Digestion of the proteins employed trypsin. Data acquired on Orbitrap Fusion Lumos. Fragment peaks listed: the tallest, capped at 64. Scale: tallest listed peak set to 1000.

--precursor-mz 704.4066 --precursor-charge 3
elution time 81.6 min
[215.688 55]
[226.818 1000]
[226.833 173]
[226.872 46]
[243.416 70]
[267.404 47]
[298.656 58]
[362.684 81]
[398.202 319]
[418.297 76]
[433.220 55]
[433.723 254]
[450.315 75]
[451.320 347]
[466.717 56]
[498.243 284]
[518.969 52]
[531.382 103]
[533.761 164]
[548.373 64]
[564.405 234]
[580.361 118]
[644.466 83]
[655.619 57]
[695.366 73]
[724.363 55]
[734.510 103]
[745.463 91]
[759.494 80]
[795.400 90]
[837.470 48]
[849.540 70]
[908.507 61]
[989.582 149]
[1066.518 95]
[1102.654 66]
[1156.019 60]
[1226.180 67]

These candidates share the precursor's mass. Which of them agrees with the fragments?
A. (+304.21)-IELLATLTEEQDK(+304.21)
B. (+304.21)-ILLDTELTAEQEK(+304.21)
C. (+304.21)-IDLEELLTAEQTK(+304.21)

B, that is, (+304.21)-ILLDTELTAEQEK(+304.21). b and y ions matched: 2 for A, 10 for B and 2 for C.

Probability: 0.99
Peak labels:
418.297 b1
451.320 y1
531.382 b2
580.361 y2
644.466 b3
759.494 b4
837.470 y4
908.507 y5
989.582 b6
1102.654 b7
Probable second peptide in the scan: (+304.21)-SGM(+15.99)QAAEAVVDGLIK(+304.21) (3+), giving y2 564.405, b4 724.363, y4 734.510, b5 795.400, y5 849.540, b8 1066.518